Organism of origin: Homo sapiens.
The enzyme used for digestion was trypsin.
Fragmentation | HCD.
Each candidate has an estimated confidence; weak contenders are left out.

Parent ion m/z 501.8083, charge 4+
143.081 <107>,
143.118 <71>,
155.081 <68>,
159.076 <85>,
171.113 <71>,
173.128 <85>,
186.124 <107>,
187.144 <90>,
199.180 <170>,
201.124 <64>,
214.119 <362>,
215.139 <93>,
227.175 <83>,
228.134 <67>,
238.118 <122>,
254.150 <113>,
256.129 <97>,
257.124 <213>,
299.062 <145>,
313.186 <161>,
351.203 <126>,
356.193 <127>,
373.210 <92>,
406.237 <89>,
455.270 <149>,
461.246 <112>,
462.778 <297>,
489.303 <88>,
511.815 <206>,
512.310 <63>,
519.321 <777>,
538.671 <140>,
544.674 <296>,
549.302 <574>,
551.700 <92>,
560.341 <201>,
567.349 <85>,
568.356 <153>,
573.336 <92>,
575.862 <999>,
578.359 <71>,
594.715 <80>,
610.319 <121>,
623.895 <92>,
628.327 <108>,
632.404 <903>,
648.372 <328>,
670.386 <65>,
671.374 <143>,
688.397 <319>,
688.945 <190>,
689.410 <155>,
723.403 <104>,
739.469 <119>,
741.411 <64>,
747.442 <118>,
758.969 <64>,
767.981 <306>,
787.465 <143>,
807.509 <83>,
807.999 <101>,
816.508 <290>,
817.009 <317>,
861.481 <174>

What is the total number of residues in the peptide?
19 residues in total.

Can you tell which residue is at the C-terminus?
Lysine (K).

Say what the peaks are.
406.237 is y7^2, 462.778 is y8^2 +L, 519.321 is y9^2 +I, 575.862 is y10^2 +I, 632.404 is y11^2 +L, 688.945 is y12^2 +I, 739.469 is y13^2 +T, 767.981 is y14^2 +G, 816.508 is y15^2 +P, 544.674 is y15^3, 578.359 is y16^3 +T, 159.076 is b2 +AS, 373.210 is b4 +IT, 628.327 is b7 +PGT, 741.411 is b8 +I, 186.124 is y2-18, 567.349 is y10-17^2, 623.895 is y11-17^2, 758.969 is y14-18^2, 807.509 is y15-18^2, 807.999 is y15-17^2, 254.150 is b3-18, 610.319 is b7-18, 723.403 is b8-18, 155.081 is int(PG), 173.128 is int(SI-28), 187.144 is int(IT-28), 199.180 is int(IL-28), 201.124 is int(SI), 215.139 is int(IT), 227.175 is int(IL), 238.118 is int(TPG-18), 256.129 is int(TPG), 817.009 is y15^2 iso1

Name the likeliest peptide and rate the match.
ASITPGTILIILTGRHRGK (99%)

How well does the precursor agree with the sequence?
The calculated value is m/z 501.8074, and the resulting error is +1.9 ppm.

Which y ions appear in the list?
y7, y8, y9, y10, y11, y12, y13, y14, y15 and y16.